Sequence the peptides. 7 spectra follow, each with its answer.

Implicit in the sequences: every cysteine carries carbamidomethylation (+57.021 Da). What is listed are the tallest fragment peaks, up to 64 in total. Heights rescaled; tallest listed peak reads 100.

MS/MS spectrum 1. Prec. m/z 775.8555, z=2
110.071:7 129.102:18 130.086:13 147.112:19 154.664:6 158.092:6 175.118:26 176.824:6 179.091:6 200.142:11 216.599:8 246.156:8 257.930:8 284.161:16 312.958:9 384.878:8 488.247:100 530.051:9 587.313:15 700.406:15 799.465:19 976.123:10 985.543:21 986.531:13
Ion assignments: {"y4": 488.247, "y1": 175.118, "y9": 985.543, "y7": 799.465, "y6": 700.406, "y5": 587.313, "y1-NH3": 158.092}
ID: ESDSM(ox)GEVLVPTDR, 90%
Modified residues: oxidation on M5
Intensity explained: 53%
Precursor neutral mass: 1549.696 Da
Order not shown by the fragments: E1-M5, G6-E7, P11-D13

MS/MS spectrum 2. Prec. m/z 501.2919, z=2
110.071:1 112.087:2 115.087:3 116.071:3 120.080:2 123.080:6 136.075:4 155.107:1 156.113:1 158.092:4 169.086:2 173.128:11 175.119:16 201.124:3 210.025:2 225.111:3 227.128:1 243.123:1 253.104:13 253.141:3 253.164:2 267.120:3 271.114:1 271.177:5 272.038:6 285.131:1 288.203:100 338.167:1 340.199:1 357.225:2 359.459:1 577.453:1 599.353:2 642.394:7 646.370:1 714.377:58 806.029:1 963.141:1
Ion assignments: {"y2": 288.203, "b6": 714.377, "y1": 175.119, "a2": 173.128, "y2-NH3": 271.177, "y1-NH3": 158.092, "b2": 201.124, "b3": 357.225, "b5": 599.353, "immonium R-NH3": 112.087, "b3-NH3": 340.199}
ID: SLRLEDIR, 95%
Modified residues: none
Intensity explained: 73%
Precursor neutral mass: 1000.569 Da
Order not shown by the fragments: S1-L2, L4-E5

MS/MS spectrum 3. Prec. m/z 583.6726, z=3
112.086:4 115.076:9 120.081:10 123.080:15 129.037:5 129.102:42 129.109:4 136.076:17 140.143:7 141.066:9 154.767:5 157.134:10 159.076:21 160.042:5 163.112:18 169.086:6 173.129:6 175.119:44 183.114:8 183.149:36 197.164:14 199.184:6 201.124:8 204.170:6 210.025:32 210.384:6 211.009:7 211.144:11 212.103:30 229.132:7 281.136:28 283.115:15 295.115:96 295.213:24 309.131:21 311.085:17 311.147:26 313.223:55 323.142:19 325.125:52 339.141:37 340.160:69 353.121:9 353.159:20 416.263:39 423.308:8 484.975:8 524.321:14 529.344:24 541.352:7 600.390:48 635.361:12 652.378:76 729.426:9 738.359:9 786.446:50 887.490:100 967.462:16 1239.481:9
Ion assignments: {"y8": 887.490, "b6": 652.378, "int PNQ": 340.160, "b3": 313.223, "y7": 786.446, "y5": 600.390, "y1": 175.119, "y3": 416.263, "y4": 529.344, "b3-H2O": 295.213, "b5": 524.321, "b6-NH3": 635.361, "y6": 729.426, "b2-NH3": 183.114, "immonium R-NH3": 112.086}
ID: KAIPNQPLTGEALLQR, 99%
Modified residues: none
Intensity explained: 43%
Precursor neutral mass: 1747.996 Da
Order not shown by the fragments: K1-I3, P4-N5, P7-L8, L14-Q15

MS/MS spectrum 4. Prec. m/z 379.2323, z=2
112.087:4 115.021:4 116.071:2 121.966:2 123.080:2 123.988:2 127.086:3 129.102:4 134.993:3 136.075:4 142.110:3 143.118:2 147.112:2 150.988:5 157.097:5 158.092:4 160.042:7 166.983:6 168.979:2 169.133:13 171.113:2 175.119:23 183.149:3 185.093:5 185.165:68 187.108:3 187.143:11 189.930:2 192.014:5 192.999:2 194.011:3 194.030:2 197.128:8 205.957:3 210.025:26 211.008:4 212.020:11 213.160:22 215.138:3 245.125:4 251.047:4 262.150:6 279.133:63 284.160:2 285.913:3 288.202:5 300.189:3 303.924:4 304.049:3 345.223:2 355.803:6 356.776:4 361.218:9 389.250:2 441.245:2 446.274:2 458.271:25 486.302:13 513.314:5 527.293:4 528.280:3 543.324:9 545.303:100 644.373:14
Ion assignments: {"y5": 545.303, "a2": 185.165, "y4": 458.271, "y1": 175.119, "b2": 213.160, "y6": 644.373, "int PV-CO": 169.133, "y3": 361.218, "int PV": 197.128, "y2": 262.150, "int SP": 185.093, "int SP-CO": 157.097, "y1-NH3": 158.092, "y2-NH3": 245.125, "y5-H2O": 527.293, "immonium R-NH3": 112.087, "y5-NH3": 528.280, "int VS": 187.108, "b3": 300.189, "y4-NH3": 441.245, "int VSP": 284.160}
ID: LVSPVSR, 99%
Modified residues: none
Intensity explained: 56%
Precursor neutral mass: 756.450 Da
Order not shown by the fragments: none

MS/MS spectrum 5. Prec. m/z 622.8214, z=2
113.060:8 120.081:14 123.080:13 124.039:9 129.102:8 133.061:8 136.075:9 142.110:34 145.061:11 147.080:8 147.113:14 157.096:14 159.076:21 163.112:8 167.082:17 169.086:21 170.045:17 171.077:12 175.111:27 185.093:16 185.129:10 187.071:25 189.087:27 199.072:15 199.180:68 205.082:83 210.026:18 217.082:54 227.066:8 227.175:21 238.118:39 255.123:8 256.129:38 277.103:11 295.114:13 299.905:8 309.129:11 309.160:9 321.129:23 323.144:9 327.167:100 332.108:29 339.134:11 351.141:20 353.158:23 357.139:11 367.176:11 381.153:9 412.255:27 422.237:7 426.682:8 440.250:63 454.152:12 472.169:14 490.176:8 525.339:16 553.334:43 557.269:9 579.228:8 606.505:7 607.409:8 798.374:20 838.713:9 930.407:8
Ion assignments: {"y2": 205.082, "a2": 199.180, "b6": 553.334, "y2-H2O": 187.071, "b2": 227.175, "a6": 525.339, "y6": 579.228}
ID: LLPSAAIGTSEDA, 90%
Modified residues: none
Intensity explained: 21%
Precursor neutral mass: 1243.628 Da
Order not shown by the fragments: P3-A6, G8-E11, D12-A13

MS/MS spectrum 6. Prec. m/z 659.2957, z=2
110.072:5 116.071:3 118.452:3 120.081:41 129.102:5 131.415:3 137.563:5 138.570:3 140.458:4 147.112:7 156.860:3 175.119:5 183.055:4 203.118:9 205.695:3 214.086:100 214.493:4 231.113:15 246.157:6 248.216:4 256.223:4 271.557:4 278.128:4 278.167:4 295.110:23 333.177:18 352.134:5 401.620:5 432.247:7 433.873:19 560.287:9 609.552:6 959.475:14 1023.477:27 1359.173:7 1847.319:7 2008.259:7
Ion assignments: {"immonium F": 120.081, "y11": 1023.477, "b2": 295.110, "y3": 333.177, "b2-CH4SO": 231.113, "y11-CH4SO": 959.475, "y1": 147.112, "y4": 432.247, "b3": 352.134, "y1-H2O": 129.102}
ID: FM(ox)GGSM(ox)GSVVGEK, 90%
Modified residues: oxidation on M2 and oxidation on M6
Intensity explained: 40%
Precursor neutral mass: 1316.577 Da
Order not shown by the fragments: F1-M2, G4-V9, G11-E12

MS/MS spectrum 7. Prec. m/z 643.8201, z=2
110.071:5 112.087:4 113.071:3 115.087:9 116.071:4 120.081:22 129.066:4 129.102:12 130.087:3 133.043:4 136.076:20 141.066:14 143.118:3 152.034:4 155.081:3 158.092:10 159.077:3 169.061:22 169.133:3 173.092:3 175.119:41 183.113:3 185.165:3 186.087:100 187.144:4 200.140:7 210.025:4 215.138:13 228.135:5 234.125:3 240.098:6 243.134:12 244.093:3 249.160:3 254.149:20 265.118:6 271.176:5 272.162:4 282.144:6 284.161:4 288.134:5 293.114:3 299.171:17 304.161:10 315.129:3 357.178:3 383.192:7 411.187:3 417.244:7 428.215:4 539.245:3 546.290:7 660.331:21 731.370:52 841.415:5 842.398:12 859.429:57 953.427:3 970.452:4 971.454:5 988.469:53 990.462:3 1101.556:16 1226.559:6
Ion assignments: {"b2": 186.087, "y7": 859.429, "y8": 988.469, "y6": 731.370, "y1": 175.119, "b2-NH3": 169.061, "y5": 660.331, "b3": 299.171, "y9": 1101.556, "int LE-CO": 215.138, "int LE": 243.134, "y7-NH3": 842.398, "y2": 304.161, "a2": 158.092, "int NL-CO": 200.140, "y3": 417.244, "y4": 546.290, "b3-NH3": 282.144, "int NL": 228.135, "a3": 271.176, "y7-H2O": 841.415, "b4": 428.215, "immonium R-NH3": 112.087, "y8-H2O": 970.452, "int NE": 244.093, "y6-H2O++": 357.178, "b4-NH3": 411.187, "int ANE": 315.129, "b5-NH3": 539.245}
ID: ANLEQANELER, 99%
Modified residues: none
Intensity explained: 71%
Precursor neutral mass: 1285.626 Da
Order not shown by the fragments: A1-N2

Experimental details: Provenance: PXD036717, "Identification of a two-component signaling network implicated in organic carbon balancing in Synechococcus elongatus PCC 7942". Origin (species): Synechococcus elongatus PCC 7942 = FACHB-805. Protease for the digest: trypsin. Acquisition was done on Q Exactive. The software merged each recognised isotope cluster into one peak at charge 1.